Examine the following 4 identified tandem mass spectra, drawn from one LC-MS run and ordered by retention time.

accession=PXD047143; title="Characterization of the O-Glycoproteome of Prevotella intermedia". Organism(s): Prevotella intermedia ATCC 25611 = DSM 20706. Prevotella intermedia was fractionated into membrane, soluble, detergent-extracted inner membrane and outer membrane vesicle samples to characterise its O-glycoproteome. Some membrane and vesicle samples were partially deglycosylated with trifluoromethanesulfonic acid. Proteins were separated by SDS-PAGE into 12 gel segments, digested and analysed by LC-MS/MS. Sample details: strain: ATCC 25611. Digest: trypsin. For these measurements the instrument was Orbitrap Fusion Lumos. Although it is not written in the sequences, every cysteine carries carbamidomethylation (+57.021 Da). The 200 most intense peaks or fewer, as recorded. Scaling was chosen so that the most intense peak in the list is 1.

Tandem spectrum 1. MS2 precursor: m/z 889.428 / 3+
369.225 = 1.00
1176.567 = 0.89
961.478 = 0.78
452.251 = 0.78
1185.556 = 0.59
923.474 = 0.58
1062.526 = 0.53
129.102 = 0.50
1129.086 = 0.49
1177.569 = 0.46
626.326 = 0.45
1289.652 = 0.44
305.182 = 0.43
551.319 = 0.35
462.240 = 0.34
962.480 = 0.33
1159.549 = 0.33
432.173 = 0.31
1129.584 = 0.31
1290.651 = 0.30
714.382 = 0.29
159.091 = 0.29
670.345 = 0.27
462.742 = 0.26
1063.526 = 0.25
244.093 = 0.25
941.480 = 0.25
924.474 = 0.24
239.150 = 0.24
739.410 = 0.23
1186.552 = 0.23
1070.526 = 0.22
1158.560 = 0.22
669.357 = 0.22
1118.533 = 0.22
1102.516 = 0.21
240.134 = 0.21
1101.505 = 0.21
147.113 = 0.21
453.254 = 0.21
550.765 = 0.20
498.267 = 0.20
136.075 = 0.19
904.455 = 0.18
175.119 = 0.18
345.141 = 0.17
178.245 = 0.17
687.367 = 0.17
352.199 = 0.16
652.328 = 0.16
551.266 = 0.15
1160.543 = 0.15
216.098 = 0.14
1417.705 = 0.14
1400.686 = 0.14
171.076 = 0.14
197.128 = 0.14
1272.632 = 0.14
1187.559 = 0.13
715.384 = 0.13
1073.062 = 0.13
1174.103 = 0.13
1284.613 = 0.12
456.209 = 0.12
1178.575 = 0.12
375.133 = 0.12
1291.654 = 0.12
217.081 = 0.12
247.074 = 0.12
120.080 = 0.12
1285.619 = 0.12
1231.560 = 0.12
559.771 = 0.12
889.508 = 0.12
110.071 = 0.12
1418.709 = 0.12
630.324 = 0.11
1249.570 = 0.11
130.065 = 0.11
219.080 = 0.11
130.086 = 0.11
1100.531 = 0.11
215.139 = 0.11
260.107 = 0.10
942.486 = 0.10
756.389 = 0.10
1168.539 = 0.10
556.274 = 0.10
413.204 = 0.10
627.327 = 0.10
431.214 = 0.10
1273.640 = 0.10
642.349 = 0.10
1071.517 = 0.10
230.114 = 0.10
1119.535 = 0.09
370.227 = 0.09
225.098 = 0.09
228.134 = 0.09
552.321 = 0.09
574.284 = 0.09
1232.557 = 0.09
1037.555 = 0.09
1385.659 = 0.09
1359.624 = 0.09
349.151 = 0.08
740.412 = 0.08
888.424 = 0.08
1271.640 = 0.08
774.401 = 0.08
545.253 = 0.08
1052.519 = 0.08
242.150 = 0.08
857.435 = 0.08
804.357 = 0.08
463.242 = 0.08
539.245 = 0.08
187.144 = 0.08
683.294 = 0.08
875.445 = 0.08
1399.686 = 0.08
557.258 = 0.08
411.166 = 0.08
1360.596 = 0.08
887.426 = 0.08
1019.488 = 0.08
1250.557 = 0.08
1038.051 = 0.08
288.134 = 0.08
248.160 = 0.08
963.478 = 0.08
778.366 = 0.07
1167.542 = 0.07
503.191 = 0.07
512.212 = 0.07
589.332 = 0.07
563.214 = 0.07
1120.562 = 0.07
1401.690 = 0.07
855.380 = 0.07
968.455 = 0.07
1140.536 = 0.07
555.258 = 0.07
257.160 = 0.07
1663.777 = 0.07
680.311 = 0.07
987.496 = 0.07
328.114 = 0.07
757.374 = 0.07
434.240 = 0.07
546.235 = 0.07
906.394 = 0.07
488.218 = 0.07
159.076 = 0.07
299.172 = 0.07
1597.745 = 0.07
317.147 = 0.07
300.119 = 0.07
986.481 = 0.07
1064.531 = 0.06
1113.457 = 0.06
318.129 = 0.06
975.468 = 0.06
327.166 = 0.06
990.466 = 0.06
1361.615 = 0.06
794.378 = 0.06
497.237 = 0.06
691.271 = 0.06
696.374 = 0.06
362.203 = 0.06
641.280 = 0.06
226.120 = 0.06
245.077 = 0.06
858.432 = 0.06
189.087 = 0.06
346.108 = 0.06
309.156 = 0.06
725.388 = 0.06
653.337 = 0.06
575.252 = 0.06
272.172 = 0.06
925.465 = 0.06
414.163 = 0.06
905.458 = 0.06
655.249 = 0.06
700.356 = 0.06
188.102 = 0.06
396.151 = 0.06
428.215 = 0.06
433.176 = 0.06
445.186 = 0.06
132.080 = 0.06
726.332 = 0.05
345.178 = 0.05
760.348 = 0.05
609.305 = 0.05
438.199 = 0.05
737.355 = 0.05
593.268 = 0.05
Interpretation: QKSETISTQDMQLNTGW[Trp->Kynurenin]YVFGTK - high, 90%
Observed mass: 2665.262 Da
Peak identities: b2-H2O++ 120.080, y1-H2O+ 129.102, y1-NH3+ 130.086, imm Y 136.075, y1+ 147.113, internal-TG 159.076, imm W 159.091, internal-ST-H2O 171.076, internal-TI-CO 187.144, internal-NT-CO 188.102, internal-ST 189.087, internal-TI-H2O 197.128, internal-TI 215.139, internal-NT 216.098, internal-SE 217.081, internal-DM-CO 219.080, internal-LN 228.134, internal-TQ 230.114, b2-H2O+ 239.150, b2-NH3+ 240.134, internal-QL 242.150, internal-QD 244.093, internal-DM 247.074, y2+ 248.160, b2+ 257.160, internal-MQ 260.107, internal-SET-H2O 300.119, y3+ 305.182, internal-STQ 317.147, internal-SET 318.129, b3-NH3+ 327.166, internal-TQD 345.141, internal-KSE 345.178, internal-TGW[Trp->Kynurenin] 349.151, internal-QDM 375.133, internal-GW[Trp->Kynurenin]Y 411.166, internal-SETI 431.214, internal-STQD 432.173, internal-STQD isotope 433.176, y4-H2O+ 434.240, y4+ 452.251, y4+ isotope 453.254, b4-NH3+ 456.209, internal-DMQL 488.218, internal-QDMQ 503.191, internal-TGW[Trp->Kynurenin]Y 512.212, b10-H2O++ 550.765, b10-H2O++ isotope 551.266, y5+ 551.319, y5+ isotope 552.321, b5-H2O+ 556.274, b5-NH3+ 557.258, b10++ 559.771, b5+ 574.284, b6-H2O+ 669.357, b6-NH3+ 670.345, b12-H2O++ 680.311, b6+ 687.367, y6-H2O+ 696.374, y12-H2O++ 700.356, y6+ 714.382, y6+ isotope 715.384, b13-NH3++ 737.355, b7-H2O+ 756.389, b7-NH3+ 757.374, b7+ 774.401, b8-H2O+ 857.435, b8-H2O+ isotope 858.432, b8+ 875.445, y7-NH3+ 887.426, y7-NH3+ isotope 888.424, y7+ 904.455, y7+ isotope 905.458, y8+ 961.478, y8+ isotope 962.480, y8+ 2nd isotope 963.478, b9-NH3+ 986.481, y17++ 990.466, y9+ 1062.526, y9+ isotope 1063.526, y9+ 2nd isotope 1064.531, b10-H2O+ 1100.531, b10-NH3+ 1101.505, b10-NH3+ isotope 1102.516, b10+ 1118.533, b10+ isotope 1119.535, y10-H2O+ 1158.560, y10-NH3+ 1159.549, y10-NH3+ isotope 1160.543, y10+ 1176.567, y10+ isotope 1177.569, y10+ 2nd isotope 1178.575, b11-H2O+ 1231.560, b11-H2O+ isotope 1232.557, b11+ 1249.570, y11-H2O+ 1271.640, y11-NH3+ 1272.632, y11-NH3+ isotope 1273.640, y11+ 1289.652, y11+ isotope 1290.651, y11+ 2nd isotope 1291.654, b12-H2O+ 1359.624, b12-NH3+ 1360.596, y12-NH3+ 1400.686, y12-NH3+ isotope 1401.690, y12+ 1417.705, y12+ isotope 1418.709, y14+ 1663.777

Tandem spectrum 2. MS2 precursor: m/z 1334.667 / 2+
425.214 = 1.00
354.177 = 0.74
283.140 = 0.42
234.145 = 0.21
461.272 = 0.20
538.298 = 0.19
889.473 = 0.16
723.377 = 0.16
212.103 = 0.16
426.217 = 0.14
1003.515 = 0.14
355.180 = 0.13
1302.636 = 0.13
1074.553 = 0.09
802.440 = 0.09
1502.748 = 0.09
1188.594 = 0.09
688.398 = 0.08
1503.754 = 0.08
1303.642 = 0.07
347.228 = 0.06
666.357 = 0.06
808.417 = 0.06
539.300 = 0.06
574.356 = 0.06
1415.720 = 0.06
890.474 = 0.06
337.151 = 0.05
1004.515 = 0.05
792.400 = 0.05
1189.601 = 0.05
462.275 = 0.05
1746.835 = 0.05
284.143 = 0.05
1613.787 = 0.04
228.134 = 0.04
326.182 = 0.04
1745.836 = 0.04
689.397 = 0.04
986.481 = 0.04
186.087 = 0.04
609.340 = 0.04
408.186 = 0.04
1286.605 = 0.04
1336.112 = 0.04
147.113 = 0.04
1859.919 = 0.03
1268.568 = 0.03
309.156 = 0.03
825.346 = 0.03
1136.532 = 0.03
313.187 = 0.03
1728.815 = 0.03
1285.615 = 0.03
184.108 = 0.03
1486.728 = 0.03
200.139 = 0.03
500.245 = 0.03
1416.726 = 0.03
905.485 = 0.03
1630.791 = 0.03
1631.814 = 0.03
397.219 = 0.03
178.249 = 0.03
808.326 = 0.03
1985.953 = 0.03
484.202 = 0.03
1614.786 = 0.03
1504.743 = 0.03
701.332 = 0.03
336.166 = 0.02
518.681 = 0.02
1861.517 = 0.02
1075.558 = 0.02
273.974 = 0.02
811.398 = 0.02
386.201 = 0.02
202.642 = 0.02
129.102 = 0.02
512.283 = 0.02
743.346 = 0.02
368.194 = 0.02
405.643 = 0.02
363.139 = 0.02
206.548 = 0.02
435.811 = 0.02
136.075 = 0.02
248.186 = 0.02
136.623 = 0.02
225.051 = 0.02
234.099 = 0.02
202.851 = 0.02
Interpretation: [Delta:H(2)C(2)]-ANAAALQGSLDQSLNNANSNNINISK - high, 90%
Observed mass: 2667.319 Da
Peak identities: y1-H2O+ 129.102, y1+ 147.113, a2+ 184.108, internal-NA 186.087, internal-LN-CO 200.139, b2+ 212.103, internal-LN 228.134, y2+ 234.145, b3+ 283.140, b3+ isotope 284.143, internal-ALQ 313.187, a4+ 326.182, b4-H2O+ 336.166, b4-NH3+ 337.151, y3+ 347.228, b4+ 354.177, b4+ isotope 355.180, internal-LQGS 386.201, a5+ 397.219, b5-NH3+ 408.186, b5+ 425.214, b5+ isotope 426.217, y4+ 461.272, y4+ isotope 462.275, b6+ 538.298, b6+ isotope 539.300, y5+ 574.356, b7+ 666.357, y6+ 688.398, y6+ isotope 689.397, b8+ 723.377, b9-H2O+ 792.400, y7+ 802.440, y8+ 889.473, y8+ isotope 890.474, b10-H2O+ 905.485, y9-NH3+ 986.481, y9+ 1003.515, y9+ isotope 1004.515, y10+ 1074.553, y10+ isotope 1075.558, y11+ 1188.594, y11+ isotope 1189.601, y12-NH3+ 1285.615, y12+ 1302.636, y12+ isotope 1303.642, y13+ 1415.720, y13+ isotope 1416.726, y14+ 1502.748, y14+ isotope 1503.754, y15-NH3+ 1613.787, y15-NH3+ isotope 1614.786, y16-NH3+ 1728.815, y16+ 1745.836, y16+ isotope 1746.835, y19-NH3+ 1985.953

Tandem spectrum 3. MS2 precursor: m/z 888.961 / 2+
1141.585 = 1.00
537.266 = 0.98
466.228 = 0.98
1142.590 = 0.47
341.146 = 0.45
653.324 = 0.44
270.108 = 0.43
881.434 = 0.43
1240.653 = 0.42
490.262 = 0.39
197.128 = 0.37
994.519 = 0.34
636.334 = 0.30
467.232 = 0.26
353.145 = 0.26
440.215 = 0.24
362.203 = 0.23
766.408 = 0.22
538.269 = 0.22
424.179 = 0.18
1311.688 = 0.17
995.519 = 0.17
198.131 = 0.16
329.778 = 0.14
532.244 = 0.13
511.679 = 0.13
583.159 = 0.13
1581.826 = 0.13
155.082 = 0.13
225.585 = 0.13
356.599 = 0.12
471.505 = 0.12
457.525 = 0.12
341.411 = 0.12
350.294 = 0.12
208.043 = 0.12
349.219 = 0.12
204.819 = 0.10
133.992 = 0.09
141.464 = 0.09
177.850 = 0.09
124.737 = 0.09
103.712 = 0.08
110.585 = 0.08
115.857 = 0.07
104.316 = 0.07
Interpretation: [Delta:H(2)C(2)]-LGPGDAVFIDIYGASQK - high, 90%
Observed mass: 1775.907 Da
Peak identities: internal-GP 155.082, b2+ 197.128, internal-PGD 270.108, internal-PGDA 341.146, y3+ 362.203, internal-PGDAV 440.215, b5+ 466.228, b5+ isotope 467.232, y5+ 490.262, b6+ 537.266, b6+ isotope 538.269, b7+ 636.334, y6+ 653.324, y7+ 766.408, y8+ 881.434, y9+ 994.519, y9+ isotope 995.519, y10+ 1141.585, y10+ isotope 1142.590, y11+ 1240.653, y12+ 1311.688

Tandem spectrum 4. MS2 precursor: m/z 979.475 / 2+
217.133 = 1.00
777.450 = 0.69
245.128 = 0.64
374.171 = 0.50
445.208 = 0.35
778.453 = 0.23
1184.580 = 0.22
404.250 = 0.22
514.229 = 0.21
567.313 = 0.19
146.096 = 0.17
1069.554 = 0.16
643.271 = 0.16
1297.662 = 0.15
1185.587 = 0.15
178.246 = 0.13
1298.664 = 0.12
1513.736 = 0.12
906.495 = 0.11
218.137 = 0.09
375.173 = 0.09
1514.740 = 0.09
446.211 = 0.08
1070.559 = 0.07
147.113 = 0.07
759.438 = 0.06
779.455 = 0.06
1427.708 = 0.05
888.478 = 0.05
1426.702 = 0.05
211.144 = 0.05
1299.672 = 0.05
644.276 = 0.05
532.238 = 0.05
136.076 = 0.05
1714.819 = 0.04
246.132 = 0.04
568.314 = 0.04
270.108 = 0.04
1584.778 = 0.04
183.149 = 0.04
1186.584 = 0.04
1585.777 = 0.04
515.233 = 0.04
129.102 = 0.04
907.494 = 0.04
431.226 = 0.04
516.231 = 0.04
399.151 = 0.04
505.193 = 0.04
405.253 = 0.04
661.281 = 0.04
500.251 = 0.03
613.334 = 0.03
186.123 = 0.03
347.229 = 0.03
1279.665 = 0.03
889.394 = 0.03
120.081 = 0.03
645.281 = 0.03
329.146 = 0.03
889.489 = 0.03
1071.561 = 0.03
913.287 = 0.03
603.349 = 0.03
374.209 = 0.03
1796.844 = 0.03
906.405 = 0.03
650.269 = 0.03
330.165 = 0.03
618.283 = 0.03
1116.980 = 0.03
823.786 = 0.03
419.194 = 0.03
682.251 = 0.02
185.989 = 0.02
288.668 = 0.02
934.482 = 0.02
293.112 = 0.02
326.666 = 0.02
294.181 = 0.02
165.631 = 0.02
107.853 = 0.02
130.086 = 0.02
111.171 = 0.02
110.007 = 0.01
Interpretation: [Delta:H(2)C(2)]-AFEASELDYEPLYGSLK - high, 90%
Observed mass: 1956.935 Da
Peak identities: imm F 120.081, y1-H2O+ 129.102, y1-NH3+ 130.086, imm Y 136.076, y1+ 147.113, internal-PL-CO 183.149, internal-PL 211.144, a2+ 217.133, a2+ isotope 218.137, b2+ 245.128, b2+ isotope 246.132, internal-YE 293.112, internal-SEL 330.165, y3+ 347.229, b3+ 374.171, internal-PLY 374.209, b3+ isotope 375.173, y4+ 404.250, y4+ isotope 405.253, internal-PLYG 431.226, b4+ 445.208, b4+ isotope 446.211, internal-DYEP 505.193, b5-H2O+ 514.229, b5-H2O+ isotope 515.233, b5+ 532.238, y5+ 567.313, y5+ isotope 568.314, b6-H2O+ 643.271, b6-H2O+ isotope 644.276, b6-H2O+ 2nd isotope 645.281, b6+ 661.281, y7-H2O+ 759.438, y7+ 777.450, y7+ isotope 778.453, y7+ 2nd isotope 779.455, y8-H2O+ 888.478, b8+ 889.394, y8-H2O+ isotope 889.489, y8+ 906.495, y8+ isotope 907.494, y9+ 1069.554, y9+ isotope 1070.559, y9+ 2nd isotope 1071.561, y10+ 1184.580, y10+ isotope 1185.587, y10+ 2nd isotope 1186.584, y11-H2O+ 1279.665, y11+ 1297.662, y11+ isotope 1298.664, y11+ 2nd isotope 1299.672, y12+ 1426.702, y12+ isotope 1427.708, y13+ 1513.736, y13+ isotope 1514.740, y14+ 1584.778, y14+ isotope 1585.777